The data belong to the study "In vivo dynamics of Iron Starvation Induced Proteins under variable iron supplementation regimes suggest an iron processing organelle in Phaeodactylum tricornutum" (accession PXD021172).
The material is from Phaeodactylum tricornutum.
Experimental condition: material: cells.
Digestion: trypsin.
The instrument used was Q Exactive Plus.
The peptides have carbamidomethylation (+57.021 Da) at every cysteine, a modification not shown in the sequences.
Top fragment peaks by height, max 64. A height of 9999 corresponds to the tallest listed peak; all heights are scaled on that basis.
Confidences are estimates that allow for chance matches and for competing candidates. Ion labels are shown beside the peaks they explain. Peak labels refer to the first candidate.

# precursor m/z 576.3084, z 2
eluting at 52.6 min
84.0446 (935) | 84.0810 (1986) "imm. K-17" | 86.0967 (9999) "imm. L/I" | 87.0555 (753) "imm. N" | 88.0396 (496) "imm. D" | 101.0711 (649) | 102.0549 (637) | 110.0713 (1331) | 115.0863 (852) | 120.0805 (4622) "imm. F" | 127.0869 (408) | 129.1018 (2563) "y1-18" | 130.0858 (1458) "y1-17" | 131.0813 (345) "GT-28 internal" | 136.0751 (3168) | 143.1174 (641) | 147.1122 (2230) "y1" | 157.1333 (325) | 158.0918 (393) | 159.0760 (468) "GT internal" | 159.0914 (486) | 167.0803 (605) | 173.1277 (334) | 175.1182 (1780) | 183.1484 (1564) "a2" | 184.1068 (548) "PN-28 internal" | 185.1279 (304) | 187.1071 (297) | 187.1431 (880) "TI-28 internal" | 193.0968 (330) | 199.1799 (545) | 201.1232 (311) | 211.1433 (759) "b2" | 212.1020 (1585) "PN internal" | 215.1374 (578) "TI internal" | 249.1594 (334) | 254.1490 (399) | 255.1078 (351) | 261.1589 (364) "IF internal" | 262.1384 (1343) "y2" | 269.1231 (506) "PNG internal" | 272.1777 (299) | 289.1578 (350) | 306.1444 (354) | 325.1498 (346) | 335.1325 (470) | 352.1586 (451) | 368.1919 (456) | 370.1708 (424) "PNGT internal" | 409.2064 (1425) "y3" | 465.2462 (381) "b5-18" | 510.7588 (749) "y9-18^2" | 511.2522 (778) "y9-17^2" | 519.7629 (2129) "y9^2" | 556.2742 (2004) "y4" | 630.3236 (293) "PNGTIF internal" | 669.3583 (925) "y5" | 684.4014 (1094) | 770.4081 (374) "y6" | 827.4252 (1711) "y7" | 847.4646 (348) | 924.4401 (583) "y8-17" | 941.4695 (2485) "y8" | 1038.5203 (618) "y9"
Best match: LPNGTIFFDK (prob. 99%)
Precursor mass error: -0.0 ppm | Matched intensity: 71% | Cleavages seen: 9 of 9 | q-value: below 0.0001 | Source protein: Eukaryotic translation initiation factor 3 subunit D (PTTT1_LOCUS9640, A0A8J9S1W0) | Neutral mass: 1150.602 Da